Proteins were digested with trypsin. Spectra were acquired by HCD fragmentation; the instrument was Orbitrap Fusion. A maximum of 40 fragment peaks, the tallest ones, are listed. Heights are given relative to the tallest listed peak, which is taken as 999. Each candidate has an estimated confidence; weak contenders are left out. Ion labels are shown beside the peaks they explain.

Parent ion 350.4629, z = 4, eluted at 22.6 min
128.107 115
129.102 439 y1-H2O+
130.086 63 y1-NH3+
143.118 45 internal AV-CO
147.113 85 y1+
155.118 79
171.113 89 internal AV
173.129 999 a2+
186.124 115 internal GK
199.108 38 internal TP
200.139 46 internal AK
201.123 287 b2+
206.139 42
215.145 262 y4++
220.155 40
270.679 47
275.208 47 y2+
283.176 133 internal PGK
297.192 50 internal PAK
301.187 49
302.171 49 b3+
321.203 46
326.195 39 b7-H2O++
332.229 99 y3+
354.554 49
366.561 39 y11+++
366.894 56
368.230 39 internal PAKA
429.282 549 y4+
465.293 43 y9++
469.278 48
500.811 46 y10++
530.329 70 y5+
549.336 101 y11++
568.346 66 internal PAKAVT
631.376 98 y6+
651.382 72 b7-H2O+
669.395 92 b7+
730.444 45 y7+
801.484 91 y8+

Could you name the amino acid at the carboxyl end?
Lysine [K].

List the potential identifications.
* TVTPAKAVTTPGKK [high, 99%]